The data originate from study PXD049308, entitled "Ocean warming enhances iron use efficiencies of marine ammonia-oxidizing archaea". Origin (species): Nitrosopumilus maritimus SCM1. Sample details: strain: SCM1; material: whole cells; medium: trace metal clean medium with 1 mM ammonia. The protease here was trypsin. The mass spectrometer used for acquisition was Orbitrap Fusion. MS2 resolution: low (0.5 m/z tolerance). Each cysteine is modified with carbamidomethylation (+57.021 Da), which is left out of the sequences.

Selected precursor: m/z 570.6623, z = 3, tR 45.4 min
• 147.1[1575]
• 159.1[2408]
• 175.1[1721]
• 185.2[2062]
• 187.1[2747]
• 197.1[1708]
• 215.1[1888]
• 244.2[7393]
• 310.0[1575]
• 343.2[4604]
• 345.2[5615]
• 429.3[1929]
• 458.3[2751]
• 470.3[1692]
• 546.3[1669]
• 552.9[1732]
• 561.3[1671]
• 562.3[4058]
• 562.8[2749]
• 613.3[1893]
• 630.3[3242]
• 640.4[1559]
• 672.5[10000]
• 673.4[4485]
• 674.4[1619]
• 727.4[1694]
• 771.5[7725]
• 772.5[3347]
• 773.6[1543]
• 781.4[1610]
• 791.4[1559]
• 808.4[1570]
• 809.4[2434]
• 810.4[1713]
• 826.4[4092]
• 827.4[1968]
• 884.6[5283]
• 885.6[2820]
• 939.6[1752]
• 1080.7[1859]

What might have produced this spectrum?
ADIENSPVIVTLLTPK, very strong

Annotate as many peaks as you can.
147.1: y1; 159.1: a2; 187.1: b2; 215.1: b4++; 244.2: y2; 345.2: y3; 429.3: b4; 458.3: y4; 470.3: b9++; 561.3: b11-H2O++; 613.3: b6-NH3; 630.3: b6; 672.5: y6; 673.4: y6 isotope; 727.4: b7; 771.5: y7; 772.5: y7 isotope; 808.4: b8-H2O; 809.4: b8-NH3; 826.4: b8; 827.4: b8 isotope; 884.6: y8; 885.6: y8 isotope; 939.6: b9; 1080.7: y10

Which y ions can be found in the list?
y1, y2, y3, y4, y6, y7, y8 and y10.

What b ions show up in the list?
b2, b4, b6, b7, b8 and b9.

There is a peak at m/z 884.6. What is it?
At m/z 884.6: y8, corresponding to the last 8 residues (IVTLLTPK), charge 1+.

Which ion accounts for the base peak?
Assignment for m/z 672.5: y6, i.e. the last 6 residues (TLLTPK), charge 1+.